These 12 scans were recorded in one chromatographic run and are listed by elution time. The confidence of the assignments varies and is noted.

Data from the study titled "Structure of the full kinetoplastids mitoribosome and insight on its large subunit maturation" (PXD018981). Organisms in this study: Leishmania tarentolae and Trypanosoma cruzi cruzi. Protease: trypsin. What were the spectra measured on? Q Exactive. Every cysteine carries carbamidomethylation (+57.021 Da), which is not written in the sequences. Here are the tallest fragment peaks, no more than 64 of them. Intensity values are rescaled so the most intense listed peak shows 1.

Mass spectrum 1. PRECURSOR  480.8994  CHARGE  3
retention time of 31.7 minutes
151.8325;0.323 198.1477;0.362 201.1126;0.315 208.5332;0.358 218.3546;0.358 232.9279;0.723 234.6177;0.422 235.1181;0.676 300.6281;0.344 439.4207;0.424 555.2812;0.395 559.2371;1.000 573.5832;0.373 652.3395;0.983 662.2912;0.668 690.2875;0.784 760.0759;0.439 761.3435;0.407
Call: RGQCGMVPHAEAK 0.90
Modified residues: only the fixed ones | Calculated monoisotopic mass: 1439.6762 Da | Matched intensity: 34%
Fragment annotation:
- 555.2812: y5
- 652.3395: y6
- 559.2371: b5
- 690.2875: b6

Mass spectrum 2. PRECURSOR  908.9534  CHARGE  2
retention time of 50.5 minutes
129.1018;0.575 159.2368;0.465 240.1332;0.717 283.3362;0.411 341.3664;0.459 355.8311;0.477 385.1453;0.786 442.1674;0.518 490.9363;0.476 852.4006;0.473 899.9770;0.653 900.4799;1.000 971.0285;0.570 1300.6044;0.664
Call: IFQKDKTLYTHGHND 0.90
Modified residues: none | Calculated monoisotopic mass: 1815.8904 Da | Matched intensity: 30%
Fragment annotation:
- 385.1453: y3
- 442.1674: y4
- 1300.6044: y11
- 852.4006: y14^2

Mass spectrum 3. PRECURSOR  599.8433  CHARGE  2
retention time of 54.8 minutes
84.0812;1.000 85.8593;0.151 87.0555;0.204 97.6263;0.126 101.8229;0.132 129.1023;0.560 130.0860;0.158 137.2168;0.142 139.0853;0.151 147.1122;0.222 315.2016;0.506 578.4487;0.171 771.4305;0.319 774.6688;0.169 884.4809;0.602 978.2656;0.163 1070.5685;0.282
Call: KGLEGLATNPAK 0.90
Modified residues: none | Calculated monoisotopic mass: 1197.6717 Da | Matched intensity: 71%
Fragment annotation:
- 147.1122: y1
- 315.2016: y3
- 771.4305: y8
- 884.4809: b9
- 129.1023: y1-H2O
- 130.0860: y1-NH3
- 84.0812: immonium K-NH3
- 87.0555: immonium N

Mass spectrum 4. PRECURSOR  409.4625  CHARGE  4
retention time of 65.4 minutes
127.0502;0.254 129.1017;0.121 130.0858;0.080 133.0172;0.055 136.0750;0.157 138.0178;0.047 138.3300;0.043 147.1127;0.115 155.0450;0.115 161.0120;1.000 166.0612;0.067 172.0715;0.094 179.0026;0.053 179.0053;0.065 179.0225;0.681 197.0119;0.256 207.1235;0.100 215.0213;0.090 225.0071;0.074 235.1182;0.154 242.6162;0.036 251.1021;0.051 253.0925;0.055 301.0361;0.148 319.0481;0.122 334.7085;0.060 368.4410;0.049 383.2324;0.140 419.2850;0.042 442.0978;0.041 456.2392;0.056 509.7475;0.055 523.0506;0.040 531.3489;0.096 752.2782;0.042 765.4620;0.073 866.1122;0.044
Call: GNPHDSYVPHVTIAK 0.90
Modified residues: none | Calculated monoisotopic mass: 1633.8213 Da | Matched intensity: 23%
Fragment annotation:
- 147.1127: y1
- 531.3489: y5
- 334.7085: y6^2
- 765.4620: y7
- 383.2324: y7^2
- 456.2392: y12^3
- 172.0715: b2
- 129.1017: y1-H2O
- 130.0858: y1-NH3
- 155.0450: b2-NH3
- 136.0750: immonium Y

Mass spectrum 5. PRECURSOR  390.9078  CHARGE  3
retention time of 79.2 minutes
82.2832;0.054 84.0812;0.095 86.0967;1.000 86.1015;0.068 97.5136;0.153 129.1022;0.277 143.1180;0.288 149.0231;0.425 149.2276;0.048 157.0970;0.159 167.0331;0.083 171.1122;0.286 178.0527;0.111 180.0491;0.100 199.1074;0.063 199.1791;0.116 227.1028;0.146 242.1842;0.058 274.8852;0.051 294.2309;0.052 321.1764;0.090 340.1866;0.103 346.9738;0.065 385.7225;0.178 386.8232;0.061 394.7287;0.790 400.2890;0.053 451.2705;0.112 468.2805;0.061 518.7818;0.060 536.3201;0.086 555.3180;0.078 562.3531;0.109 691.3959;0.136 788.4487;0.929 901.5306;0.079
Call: VGLLPELKSSK 0.99
Modified residues: none | Calculated monoisotopic mass: 1169.7020 Da | Matched intensity: 76%
Fragment annotation:
- 321.1764: y3
- 562.3531: y5
- 691.3959: y6
- 788.4487: y7
- 394.7287: y7^2
- 901.5306: y8
- 451.2705: y8^2
- 536.3201: y10^2
- 157.0970: b2
- 385.7225: y7-H2O^2
- 129.1022: a2
- 242.1842: a3
- 143.1180: int(GL-CO)
- 171.1122: int(GL)
- 199.1074: int(PE-CO)
- 227.1028: int(PE)
- 340.1866: int(LPE)
- 468.2805: int(PELK)
- 84.0812: immonium K-NH3
- 86.0967: immonium L/I

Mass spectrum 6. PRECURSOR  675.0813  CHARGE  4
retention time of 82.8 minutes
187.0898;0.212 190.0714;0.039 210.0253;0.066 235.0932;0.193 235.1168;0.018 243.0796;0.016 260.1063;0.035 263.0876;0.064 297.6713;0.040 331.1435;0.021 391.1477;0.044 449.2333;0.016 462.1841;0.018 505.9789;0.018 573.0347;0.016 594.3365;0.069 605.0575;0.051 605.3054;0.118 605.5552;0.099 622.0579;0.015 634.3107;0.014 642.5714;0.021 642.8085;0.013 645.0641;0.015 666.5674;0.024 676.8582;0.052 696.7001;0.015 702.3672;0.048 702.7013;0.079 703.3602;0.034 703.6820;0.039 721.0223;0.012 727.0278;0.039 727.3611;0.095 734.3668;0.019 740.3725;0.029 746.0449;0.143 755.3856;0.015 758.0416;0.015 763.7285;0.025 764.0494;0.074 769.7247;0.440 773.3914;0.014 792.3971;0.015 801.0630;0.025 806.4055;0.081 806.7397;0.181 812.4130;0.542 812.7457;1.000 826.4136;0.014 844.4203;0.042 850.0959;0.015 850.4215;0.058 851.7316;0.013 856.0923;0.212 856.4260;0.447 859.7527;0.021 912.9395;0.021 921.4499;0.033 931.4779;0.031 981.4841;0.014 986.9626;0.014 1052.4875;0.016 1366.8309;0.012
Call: MMQAMSRPLNADRTITGNDGRFSK 0.90
Modified residues: none | Calculated monoisotopic mass: 2696.2945 Da | Matched intensity: 65%
Fragment annotation:
- 594.3365: y5
- 297.6713: y5^2
- 981.4841: y9
- 826.4136: y15^2
- 931.4779: y17^2
- 702.3672: y19^3
- 746.0449: y20^3
- 769.7247: y21^3
- 812.4130: y22^3
- 856.0923: y23^3
- 263.0876: b2
- 391.1477: b3
- 462.1841: b4
- 1052.4875: b19^2
- 235.0932: a2
- 331.1435: int(MQA)
- 702.7013: y19^3+i
- 812.7457: y22^3+i
- 856.4260: y23^3+i

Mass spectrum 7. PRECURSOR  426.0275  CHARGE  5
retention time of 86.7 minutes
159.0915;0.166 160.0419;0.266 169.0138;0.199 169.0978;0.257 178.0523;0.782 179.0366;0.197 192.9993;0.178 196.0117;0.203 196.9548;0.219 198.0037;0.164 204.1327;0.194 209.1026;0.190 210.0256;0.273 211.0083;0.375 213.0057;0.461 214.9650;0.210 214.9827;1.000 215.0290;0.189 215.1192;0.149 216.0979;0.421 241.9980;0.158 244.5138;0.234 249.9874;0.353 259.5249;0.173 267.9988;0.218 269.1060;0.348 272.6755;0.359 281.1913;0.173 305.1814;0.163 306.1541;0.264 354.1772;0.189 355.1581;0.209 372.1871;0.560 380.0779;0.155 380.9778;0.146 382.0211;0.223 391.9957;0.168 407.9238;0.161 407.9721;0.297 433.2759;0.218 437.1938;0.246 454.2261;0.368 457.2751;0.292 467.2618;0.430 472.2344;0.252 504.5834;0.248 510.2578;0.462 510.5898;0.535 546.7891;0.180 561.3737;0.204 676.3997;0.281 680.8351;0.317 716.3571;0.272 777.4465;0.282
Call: NTVGLLPAHMWETDKKTGK 0.99
Modified residues: none | Calculated monoisotopic mass: 2125.0990 Da | Matched intensity: 43%
Fragment annotation:
- 204.1327: y2
- 305.1814: y3
- 433.2759: y4
- 561.3737: y5
- 281.1913: y5^2
- 676.3997: y6
- 777.4465: y7
- 546.7891: y9^2
- 680.8351: y11^2
- 454.2261: y11^3
- 716.3571: y12^2
- 510.2578: y13^3
- 216.0979: b2
- 372.1871: b4
- 272.6755: y5-NH3^2
- 354.1772: b4-H2O
- 355.1581: b4-NH3
- 467.2618: b5-H2O
- 306.1541: int(PAH)
- 437.1938: int(PAHM)
- 159.0915: immonium W
- 510.5898: y13^3+i

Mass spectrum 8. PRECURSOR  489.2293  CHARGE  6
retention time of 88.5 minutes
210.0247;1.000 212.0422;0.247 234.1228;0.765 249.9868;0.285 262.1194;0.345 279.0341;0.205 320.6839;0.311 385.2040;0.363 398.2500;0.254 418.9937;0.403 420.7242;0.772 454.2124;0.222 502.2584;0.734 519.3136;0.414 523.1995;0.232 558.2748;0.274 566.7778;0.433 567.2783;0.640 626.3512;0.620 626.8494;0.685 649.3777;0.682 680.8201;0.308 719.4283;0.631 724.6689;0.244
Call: NFAEGGAISYHHAQSPMEYAEATHRR 0.90
Modified residues: none | Calculated monoisotopic mass: 2929.3314 Da | Matched intensity: 41%
Fragment annotation:
- 320.6839: y5^2
- 385.2040: y6^2
- 420.7242: y7^2
- 502.2584: y8^2
- 566.7778: y9^2
- 680.8201: y11^2
- 454.2124: y11^3
- 262.1194: b2
- 558.2748: y9-NH3^2
- 234.1228: a2

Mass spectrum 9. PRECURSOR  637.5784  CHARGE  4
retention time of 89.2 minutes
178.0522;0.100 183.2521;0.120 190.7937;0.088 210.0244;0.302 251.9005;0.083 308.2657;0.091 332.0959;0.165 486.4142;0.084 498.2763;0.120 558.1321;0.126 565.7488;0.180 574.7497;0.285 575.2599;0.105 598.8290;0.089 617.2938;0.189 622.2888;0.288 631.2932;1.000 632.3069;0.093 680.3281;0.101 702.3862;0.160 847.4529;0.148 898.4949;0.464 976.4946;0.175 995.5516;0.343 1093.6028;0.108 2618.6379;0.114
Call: ARKCEETGESLPPPPPVSELTPR 0.60
Fragment annotation:
- 702.3862: y6
- 898.4949: y8
- 995.5516: y9
- 498.2763: y9^2
- 574.7497: b10^2
- 631.2932: b11^2
- 565.7488: b10-H2O^2
- 622.2888: b11-H2O^2

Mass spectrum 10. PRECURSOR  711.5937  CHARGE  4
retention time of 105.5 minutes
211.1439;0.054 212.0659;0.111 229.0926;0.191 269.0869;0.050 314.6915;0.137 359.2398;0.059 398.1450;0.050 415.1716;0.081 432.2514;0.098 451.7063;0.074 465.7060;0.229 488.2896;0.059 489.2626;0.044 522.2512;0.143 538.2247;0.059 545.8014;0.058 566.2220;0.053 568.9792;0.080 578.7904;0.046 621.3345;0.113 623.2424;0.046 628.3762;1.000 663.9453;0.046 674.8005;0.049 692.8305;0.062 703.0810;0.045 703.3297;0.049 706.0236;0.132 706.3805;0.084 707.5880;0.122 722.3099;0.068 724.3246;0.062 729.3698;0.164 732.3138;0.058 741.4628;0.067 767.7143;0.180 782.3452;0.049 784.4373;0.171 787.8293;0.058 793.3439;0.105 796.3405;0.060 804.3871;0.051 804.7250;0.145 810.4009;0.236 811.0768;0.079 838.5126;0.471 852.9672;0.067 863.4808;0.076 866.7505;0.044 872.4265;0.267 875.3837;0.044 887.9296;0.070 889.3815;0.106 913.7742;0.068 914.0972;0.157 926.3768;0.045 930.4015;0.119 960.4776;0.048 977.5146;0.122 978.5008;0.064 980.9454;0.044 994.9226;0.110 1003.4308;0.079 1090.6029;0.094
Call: NNWQDFSGRKEFDEDHPLPVVASR 0.90
Modified residues: none | Calculated monoisotopic mass: 2842.3423 Da | Matched intensity: 50%
Fragment annotation:
- 432.2514: y4
- 628.3762: y6
- 314.6915: y6^2
- 741.4628: y7
- 838.5126: y8
- 488.2896: y9^2
- 1090.6029: y10
- 545.8014: y10^2
- 729.3698: y19^3
- 767.7143: y20^3
- 810.4009: y21^3
- 872.4265: y22^3
- 229.0926: b2
- 415.1716: b3
- 1003.4308: b16^2
- 212.0659: b2-NH3
- 398.1450: b3-NH3
- 926.3768: b15-NH3^2
- 994.9226: b16-NH3^2
- 211.1439: int(PL)

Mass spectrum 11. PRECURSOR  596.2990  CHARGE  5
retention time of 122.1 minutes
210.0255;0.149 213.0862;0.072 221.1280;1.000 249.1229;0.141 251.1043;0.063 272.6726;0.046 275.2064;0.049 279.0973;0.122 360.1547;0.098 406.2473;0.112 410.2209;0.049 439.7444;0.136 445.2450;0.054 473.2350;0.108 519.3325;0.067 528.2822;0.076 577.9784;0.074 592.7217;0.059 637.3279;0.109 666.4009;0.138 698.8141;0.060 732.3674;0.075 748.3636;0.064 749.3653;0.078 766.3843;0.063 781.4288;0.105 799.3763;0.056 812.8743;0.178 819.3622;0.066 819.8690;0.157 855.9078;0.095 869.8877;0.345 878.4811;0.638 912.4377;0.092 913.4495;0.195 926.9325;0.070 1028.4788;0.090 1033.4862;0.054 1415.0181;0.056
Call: TFTGYPMREMRPGYGQNLPDFIMKK 0.90
Modified residues: none | Calculated monoisotopic mass: 2976.4449 Da | Matched intensity: 51%
Fragment annotation:
- 275.2064: y2
- 406.2473: y3
- 519.3325: y4
- 666.4009: y5
- 781.4288: y6
- 878.4811: y7
- 439.7444: y7^2
- 249.1229: b2
- 637.3279: y11-NH3^2
- 221.1280: a2
- 213.0862: int(PD)
- 360.1547: int(PDF)

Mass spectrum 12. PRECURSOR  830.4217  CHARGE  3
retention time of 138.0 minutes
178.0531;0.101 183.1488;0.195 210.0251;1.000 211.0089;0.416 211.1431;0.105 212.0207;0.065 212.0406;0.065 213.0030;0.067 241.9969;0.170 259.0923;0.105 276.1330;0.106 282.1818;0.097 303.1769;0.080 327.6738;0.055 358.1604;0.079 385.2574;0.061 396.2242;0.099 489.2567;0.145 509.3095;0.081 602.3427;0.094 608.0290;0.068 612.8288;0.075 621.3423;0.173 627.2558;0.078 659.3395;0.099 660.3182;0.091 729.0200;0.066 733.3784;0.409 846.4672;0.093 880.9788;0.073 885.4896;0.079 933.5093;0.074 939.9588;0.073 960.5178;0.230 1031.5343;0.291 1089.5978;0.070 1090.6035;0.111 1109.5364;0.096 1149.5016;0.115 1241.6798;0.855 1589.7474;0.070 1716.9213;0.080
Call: VAFQSDGSVEEVPLANIMIWQR 0.90
Modified residues: none | Calculated monoisotopic mass: 2488.2420 Da | Matched intensity: 44%
Fragment annotation:
- 303.1769: y2
- 489.2567: y3
- 602.3427: y4
- 733.3784: y5
- 846.4672: y6
- 960.5178: y7
- 1031.5343: y8
- 1241.6798: y10
- 621.3423: y10^2
- 1149.5016: b11
- 612.8288: y10-NH3^2
- 282.1818: int(PLA)
- 358.1604: int(VEE)
- 396.2242: int(PLAN)
- 509.3095: int(PLANI)